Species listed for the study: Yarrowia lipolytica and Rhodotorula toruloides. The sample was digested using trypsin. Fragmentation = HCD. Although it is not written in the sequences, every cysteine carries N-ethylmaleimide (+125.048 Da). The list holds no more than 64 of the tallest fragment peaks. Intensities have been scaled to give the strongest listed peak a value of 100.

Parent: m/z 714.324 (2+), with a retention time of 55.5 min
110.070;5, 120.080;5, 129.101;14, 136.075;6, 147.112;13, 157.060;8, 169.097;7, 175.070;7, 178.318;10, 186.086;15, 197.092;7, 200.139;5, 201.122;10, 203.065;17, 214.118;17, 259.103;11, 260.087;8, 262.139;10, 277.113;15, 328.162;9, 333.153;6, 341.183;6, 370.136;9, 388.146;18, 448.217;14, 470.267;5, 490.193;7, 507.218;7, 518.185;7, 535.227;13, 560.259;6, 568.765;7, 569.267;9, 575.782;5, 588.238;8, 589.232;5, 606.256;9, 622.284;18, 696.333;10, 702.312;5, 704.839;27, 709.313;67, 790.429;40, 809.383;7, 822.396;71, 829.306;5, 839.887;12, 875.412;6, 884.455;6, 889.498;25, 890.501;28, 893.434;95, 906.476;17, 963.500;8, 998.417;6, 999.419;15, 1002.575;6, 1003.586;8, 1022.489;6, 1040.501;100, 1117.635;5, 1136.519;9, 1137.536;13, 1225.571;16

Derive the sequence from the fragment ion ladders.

The precursor m/z of 714.324 at charge 2+ translates to a neutral mass of 1426.633 Da.

y series, reading in from the C-terminus, initial value water plus a proton (19.018):
y1 147.112: +128.094 = K
y2 262.139: +115.027 = D
y3 448.217: +186.078 = W
y5 622.284: +174.067 = tentatively S + S
y6 709.313: +87.029 = S
y7 822.396: +113.083 = L/I
y8 893.434: +71.038 = A
y9 1040.501: +147.067 = F
y11 1225.571: +185.070 = a mass that would fit A + N, or G + Q
From: last y ion; to: whole peptide (MH+); difference: 202.07 = a mass that would fit A + M, or D + S

b ions read from the N-terminal end; the starting point is a proton (1.007):
b2 203.065: +202.058 = a mass that would fit A + M, or D + S
b3 260.087: +57.022 = G
b4 388.146: +128.059 = Q
b6 606.256: +218.110 = a mass that would fit A + F

Reading, N- to C-terminus: [202.058 Da]GQFALS[174.067 Da]WDK (unresolved stretches are given as masses). Mass does not tell L from I, so L stands for either.

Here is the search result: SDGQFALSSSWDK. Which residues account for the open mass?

SD accounts for the 202.058 gap (calc. 202.059).
SS accounts for the 174.067 gap (calc. 174.064).
Total: 1426.636 Da calculated, 1426.633 Da from the precursor.

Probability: 99%
Fragment annotation:
ion	m/z
y1	147.112
y2	262.139
y3	448.217
y5	622.284
y6	709.313
y7	822.396
y8	893.434
y9	1040.501
y11	1225.571
b2	203.065
b3	260.087
b4	388.146
b6	606.256
y1-H2O	129.101
y8-H2O	875.412
y9-H2O	1022.489
y10-H2O++	575.782
b4-H2O	370.136
b5-NH3	518.185
b6-H2O	588.238
b6-NH3	589.232
b7-NH3	702.312
a2	175.070
int(GQ)	186.086
int(LS)	201.122
int(GQF)	333.153
immonium F	120.080